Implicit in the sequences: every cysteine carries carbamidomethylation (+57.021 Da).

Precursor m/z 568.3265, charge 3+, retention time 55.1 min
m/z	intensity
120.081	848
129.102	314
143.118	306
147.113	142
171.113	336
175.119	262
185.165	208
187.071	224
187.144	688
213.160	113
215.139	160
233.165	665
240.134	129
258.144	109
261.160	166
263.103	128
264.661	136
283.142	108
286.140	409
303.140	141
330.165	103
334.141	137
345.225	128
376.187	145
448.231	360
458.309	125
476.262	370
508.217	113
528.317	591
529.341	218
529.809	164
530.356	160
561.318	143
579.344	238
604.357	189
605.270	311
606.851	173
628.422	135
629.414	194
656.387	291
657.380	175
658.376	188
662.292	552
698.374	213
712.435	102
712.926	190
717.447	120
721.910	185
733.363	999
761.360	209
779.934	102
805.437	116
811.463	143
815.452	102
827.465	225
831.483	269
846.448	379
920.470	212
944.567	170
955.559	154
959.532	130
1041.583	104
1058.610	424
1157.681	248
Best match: LFDAVVNLNLKGPFR - confident, 99%
Mods: none
Molecular formula: C80H127N21O20
Error: +0.6 ppm
Share of listed intensity explained: 33%
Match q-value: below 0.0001
Source protein: 3-oxoacyl-[acyl-carrier protein] reductase (FRAAL3560, Q0RJV7)
Neutral mass: 1701.958 Da
Residues the ladder does not order: L1-F2, A4-V5, G12-F14
Peaks accounted for: y1 at 175.119; y4 at 476.262; y5 at 604.357; y6 at 717.447; y7 at 831.483; y8 at 944.567; y9 at 1058.610; y9^2 at 529.809; y10 at 1157.681; y10^2 at 579.344; y13^2 at 721.910; b2 at 261.160; b3 at 376.187; y9-17 at 1041.583; a2 at 233.165; int DAV at 286.140; int FDA at 334.141; immonium F at 120.081

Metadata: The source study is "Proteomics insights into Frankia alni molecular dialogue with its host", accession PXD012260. Organism: Frankia alni ACN14a. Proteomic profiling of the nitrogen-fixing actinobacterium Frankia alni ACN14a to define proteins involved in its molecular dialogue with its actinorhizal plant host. Proteins briefly run into SDS-PAGE, excised as a single band, trypsin-digested; peptides analysed by nanoLC-MS/MS on a Q Exactive HF. The sample: strain: ACN14a. Proteolytic enzyme: trypsin.